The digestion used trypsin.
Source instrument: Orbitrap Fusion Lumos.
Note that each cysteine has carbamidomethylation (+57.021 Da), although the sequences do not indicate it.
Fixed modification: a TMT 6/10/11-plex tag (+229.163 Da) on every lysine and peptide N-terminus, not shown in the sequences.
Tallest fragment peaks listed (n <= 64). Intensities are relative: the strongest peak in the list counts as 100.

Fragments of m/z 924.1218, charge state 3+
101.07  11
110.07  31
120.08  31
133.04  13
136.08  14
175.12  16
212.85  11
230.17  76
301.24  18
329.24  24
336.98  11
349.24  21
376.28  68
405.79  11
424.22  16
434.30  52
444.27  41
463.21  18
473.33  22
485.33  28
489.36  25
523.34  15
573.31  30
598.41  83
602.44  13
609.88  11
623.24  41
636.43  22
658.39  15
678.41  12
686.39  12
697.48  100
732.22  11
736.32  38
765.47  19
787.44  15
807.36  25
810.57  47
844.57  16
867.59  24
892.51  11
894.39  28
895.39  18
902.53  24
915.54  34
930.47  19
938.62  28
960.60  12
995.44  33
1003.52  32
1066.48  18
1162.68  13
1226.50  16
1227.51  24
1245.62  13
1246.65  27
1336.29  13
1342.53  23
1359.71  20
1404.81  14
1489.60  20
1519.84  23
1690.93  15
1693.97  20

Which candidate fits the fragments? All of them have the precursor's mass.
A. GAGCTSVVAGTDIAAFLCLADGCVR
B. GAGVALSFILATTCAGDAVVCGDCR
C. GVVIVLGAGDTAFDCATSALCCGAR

Answer C: GVVIVLGAGDTAFDCATSALCCGAR. Compare the matched b and y ions: 1 for A, 1 for B and 15 for C.

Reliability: near certain, 98%
Peak labels:
* 120.08 = F immonium
* 133.04 = C(cam) immonium
* 175.12 = y1
* 230.17 = tag ion
* 463.21 = y4
* 485.33 = b3
* 598.41 = b4
* 623.24 = y5
* 697.48 = b5
* 736.32 = y6
* 807.36 = y7
* 810.57 = b6
* 867.59 = b7
* 894.39 = y8
* 938.62 = b8
* 995.44 = y9
* 1066.48 = y10
* 1226.50 = y11
* 1227.51 = y11 M+1